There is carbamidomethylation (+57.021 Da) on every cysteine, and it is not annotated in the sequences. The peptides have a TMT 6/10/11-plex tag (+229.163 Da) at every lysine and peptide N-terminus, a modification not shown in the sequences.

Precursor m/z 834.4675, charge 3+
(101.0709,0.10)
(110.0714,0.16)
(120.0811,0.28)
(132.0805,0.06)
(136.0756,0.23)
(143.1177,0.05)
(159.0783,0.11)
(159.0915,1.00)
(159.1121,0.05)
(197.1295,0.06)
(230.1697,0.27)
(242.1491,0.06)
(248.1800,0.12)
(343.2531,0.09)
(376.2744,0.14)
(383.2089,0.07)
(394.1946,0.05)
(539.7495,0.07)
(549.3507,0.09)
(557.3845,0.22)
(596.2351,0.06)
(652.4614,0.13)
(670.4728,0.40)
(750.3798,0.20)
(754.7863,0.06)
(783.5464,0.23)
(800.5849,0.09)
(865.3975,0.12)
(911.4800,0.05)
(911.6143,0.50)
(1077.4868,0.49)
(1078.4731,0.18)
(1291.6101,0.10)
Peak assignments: 750.3798 = y6, 865.3975 = y7, 1077.4868 = y9, 1291.6101 = y11, 343.2531 = b1, 557.3845 = b3, 670.4728 = b4, 783.5464 = b5, 911.6143 = b6, 652.4614 = b4-H2O, 242.1491 = int LQ, 101.0709 = imm Q, 136.0756 = imm Y, 159.0915 = imm W, 230.1697 = cleaved tag
Candidates:
* ILTILQWLTLPDDERPSVY, 99%
Modifications: only the fixed ones; Mass error: +1.1 ppm; Cleavages seen: 9 of 18; Source protein: Autotaxin (ENPP2, A0A8C0YTW1); Location: 381-399; Termini: one end was not made by the enzyme

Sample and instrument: Sampled organism(s): Canis lupus familiaris. Sample details: material: cerebrospinal fluid; multiplexed groups: intervertebral disc herniation and healthy control, with pooled internal standard. Protease: trypsin. Instrument of acquisition: Q Exactive Plus.